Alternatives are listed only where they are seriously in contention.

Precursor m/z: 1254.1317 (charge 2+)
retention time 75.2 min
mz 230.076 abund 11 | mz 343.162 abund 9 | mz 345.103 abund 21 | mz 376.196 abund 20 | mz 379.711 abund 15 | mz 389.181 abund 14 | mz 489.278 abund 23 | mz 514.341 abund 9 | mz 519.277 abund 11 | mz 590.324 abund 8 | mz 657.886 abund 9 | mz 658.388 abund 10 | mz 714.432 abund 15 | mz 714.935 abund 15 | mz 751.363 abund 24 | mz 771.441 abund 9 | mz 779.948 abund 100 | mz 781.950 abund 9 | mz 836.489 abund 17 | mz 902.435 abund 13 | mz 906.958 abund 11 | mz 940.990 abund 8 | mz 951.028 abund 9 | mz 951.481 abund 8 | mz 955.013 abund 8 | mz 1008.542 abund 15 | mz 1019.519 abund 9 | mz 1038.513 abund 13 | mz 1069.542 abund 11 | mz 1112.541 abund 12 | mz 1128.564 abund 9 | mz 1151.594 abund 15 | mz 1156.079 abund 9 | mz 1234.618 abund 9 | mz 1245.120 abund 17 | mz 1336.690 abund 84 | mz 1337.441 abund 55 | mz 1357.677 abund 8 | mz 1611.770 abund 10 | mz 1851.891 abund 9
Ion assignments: 519.277 -> y5 | 751.363 -> y7 +TM | 951.481 -> y9 +SL | 1038.513 -> y10 +S | 1151.594 -> y11 +L | 1851.891 -> y18 | 1245.120 -> precursor-H2O 2+
Sequences that fit:
1. AELLQTLSDANAELSSLTMSLGDK (probable)
Modifications: none | Chemical formula: C105H179N27O41S | Monoisotopic mass: 2506.2472 Da | Precursor error: +0.6 ppm | Intensity explained: 14% | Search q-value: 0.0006

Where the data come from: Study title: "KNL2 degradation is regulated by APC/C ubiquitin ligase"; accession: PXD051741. The material is from Arabidopsis thaliana. Sample details: extract: IgG bead affinity purification, in-gel tryptic digest. Digested with trypsin. Data were collected on maXis.